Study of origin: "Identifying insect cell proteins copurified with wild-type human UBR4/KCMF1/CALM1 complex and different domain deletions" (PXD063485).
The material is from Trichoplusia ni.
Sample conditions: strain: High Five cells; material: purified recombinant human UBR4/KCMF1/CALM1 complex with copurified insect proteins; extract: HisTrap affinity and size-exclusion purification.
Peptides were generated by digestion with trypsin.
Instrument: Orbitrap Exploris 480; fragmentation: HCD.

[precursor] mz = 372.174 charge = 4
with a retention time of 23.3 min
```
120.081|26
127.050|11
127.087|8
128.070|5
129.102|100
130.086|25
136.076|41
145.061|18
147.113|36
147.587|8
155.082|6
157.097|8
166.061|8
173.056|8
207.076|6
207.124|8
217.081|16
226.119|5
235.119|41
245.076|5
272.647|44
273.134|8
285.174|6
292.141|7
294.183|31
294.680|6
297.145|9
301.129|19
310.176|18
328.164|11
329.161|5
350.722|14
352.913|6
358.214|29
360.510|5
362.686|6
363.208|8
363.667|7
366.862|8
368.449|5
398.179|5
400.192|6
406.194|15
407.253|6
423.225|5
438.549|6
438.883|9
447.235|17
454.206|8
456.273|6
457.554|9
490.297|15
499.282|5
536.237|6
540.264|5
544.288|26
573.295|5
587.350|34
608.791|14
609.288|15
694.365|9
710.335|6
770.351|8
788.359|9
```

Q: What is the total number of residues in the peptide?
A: The peptide has 12 residues.

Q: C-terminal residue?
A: It is lysine (K).

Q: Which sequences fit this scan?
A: DGPHYKDEPHYK - 0.99

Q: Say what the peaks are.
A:
y_1-H2O: 129.10
y_1-NH3: 130.09
imm Y: 136.08
a_2: 145.06
y_1: 147.11
b_2: 173.06
y_4^2: 272.65
GPH internal: 292.14
y_2: 310.18
y_5-H2O^2: 328.16
y_10^4: 329.16
y_8^3: 360.51
b_7-H2O^2: 398.18
y_9^3: 406.19
y_10^3: 438.55
y_10^3 M+1: 438.88
y_3: 447.24
y_11^3: 457.55
YKDE internal: 536.24
y_8^2: 540.26
y_4: 544.29
y_9^2: 608.79
y_9^2 M+1: 609.29
y_6-H2O: 770.35
y_6: 788.36